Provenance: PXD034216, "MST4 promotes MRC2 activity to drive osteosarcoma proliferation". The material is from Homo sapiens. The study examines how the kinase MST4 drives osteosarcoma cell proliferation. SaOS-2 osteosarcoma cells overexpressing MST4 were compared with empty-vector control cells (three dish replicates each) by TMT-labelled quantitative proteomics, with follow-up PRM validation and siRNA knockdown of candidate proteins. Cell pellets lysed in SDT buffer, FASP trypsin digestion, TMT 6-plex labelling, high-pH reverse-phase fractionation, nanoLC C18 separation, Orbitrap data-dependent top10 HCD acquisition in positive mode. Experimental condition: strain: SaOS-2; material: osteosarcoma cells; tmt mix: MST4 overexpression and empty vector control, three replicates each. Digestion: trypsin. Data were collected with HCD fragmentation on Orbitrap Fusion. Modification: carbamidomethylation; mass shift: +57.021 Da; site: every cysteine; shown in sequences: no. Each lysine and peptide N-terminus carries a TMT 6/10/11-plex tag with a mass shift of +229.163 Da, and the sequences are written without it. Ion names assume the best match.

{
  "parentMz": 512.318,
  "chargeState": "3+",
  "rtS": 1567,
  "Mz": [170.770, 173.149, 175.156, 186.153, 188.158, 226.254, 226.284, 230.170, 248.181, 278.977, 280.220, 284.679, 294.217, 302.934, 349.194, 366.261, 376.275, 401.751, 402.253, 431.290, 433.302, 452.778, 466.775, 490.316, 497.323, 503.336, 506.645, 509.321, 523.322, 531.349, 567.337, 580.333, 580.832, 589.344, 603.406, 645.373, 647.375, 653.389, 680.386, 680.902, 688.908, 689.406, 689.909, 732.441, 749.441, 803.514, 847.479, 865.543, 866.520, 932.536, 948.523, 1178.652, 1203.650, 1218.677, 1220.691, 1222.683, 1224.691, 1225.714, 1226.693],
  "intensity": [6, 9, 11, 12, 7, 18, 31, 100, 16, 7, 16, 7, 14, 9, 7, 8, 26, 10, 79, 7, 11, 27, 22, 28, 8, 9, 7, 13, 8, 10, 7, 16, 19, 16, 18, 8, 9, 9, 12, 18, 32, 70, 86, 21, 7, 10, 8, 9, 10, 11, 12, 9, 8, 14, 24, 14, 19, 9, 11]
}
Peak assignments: whole tag 230.170, b1^2 294.217, y1 376.275, b3^2 402.253, b4^2 466.775, y2 490.316, precursor-17^3 506.645, b5^2 523.322, b6^2 580.333, b6^2+i 580.832, y3 603.406, y4 732.441, b3 803.514, y5 847.479, b4 932.536, y6 948.523
Best candidate: KTDELNK
Chance of being right: 0.99
Alternatives: n/a
PTMs: only the fixed ones
Theoretical neutral mass: 1533.9335 Da
Share of listed intensity explained: 38%
Backbone bonds with an ion: 6 of 6
From protein: Uveal autoantigen with coiled-coil domains and ankyrin repeats (UACA, Q9BZF9)
Protein positions: 1064-1070
Species: Homo sapiens
Measured neutral mass: 1533.932 Da
Order taken from the database: none